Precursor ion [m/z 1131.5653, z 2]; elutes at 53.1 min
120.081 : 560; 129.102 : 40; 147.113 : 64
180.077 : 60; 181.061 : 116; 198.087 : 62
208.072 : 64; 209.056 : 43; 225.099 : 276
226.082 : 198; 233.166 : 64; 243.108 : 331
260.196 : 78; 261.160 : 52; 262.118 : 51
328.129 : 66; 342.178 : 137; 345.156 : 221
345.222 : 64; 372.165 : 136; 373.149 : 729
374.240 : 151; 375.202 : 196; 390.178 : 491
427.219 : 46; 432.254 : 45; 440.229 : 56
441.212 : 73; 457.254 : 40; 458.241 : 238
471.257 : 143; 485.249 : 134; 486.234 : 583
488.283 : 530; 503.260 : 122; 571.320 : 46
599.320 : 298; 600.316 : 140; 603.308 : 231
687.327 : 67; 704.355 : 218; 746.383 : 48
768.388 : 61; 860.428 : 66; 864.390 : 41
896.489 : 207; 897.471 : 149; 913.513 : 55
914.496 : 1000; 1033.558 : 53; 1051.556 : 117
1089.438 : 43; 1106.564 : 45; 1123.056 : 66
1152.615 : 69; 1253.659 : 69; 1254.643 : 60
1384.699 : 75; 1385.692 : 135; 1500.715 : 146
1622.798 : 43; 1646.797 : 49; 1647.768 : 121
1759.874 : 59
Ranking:
1. QNFLLFDMTTHPLTN[+0.9840]NNIK [fairly confident, 95%]
Mods: deamidation on N15; Theoretical neutral mass: 2261.1151 Da; Share of listed intensity explained: 79%; Order not fixed by the main ion series: Q1-N2, F6-D7, P12-L13
Labelled peaks: y8 (914.496), b3-NH3 (373.149), b4-NH3 (486.234), Imm-F (120.081), y4 (488.283), b3 (390.178), b2 (243.108), b5-NH3 (599.320), b2-H2O (225.099), y5 (603.308), y6 (704.355), y8-H2O (896.489), b2-NH3 (226.082), int NFL (375.202), y3 (374.240), y8-NH3 (897.471), y4-NH3 (471.257), int NNI (342.178), b3-H2O (372.165), b4-H2O (485.249), b4 (503.260), y9 (1051.556), y2 (260.196), y12 (1384.699), y10 (1152.615), y11 (1253.659), y6-NH3 (687.327), precursor-NH3++ (1123.056), b7-H2O (860.428), int FL-CO (233.166), y1 (147.113), y15 (1759.874), y9-H2O (1033.558), int FL (261.160), int NF (262.118), y14 (1646.797), b6-NH3 (746.383), int PLTN[+0.9840] (427.219), y1-H2O (129.102)

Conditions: Source species: Homo sapiens. The peptides result from digestion with trypsin. Method used for fragmentation: HCD.